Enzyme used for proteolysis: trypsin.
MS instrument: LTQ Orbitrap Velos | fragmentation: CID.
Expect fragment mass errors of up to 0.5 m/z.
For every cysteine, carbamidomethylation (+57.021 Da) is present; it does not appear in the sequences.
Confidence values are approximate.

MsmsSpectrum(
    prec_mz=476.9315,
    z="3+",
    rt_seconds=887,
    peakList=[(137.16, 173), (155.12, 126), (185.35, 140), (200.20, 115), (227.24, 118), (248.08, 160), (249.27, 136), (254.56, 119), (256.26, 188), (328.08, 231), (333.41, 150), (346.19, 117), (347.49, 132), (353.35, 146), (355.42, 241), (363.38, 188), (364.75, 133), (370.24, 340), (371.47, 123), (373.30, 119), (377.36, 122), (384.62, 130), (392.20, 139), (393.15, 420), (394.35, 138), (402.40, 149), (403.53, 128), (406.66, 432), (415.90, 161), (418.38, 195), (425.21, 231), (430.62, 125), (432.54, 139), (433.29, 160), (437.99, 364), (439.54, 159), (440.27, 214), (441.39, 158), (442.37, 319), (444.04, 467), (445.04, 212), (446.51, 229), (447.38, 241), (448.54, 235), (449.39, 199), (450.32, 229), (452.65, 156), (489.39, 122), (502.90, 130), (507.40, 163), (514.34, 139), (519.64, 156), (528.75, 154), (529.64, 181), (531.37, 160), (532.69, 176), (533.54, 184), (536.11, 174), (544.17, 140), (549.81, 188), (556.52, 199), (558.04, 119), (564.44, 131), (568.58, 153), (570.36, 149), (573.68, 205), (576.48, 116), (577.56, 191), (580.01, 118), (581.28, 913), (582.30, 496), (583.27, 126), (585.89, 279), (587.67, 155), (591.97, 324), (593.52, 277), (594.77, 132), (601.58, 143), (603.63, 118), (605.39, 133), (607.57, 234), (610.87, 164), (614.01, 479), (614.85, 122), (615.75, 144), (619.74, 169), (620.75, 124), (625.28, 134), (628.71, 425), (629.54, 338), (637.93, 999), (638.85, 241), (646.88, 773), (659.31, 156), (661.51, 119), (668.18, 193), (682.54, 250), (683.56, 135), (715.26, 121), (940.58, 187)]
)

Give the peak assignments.
155.12 [y1]; 256.26 [y2]; 355.42 [y3]; 581.28 [y5]; 682.54 [y6]; 406.66 [y7²⁺]; 940.58 [y8]; 646.88 [y11²⁺]; 353.35 [b3]; 489.39 [b4]; 587.67 [b10²⁺]; 637.93 [b11²⁺]; 683.56 [y6 M+1]

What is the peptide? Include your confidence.
1. K[Label:13C(6)15N(2)]ESK[Label:13C(6)15N(2)]EETPEVTK[Label:13C(6)15N(2)], 0.99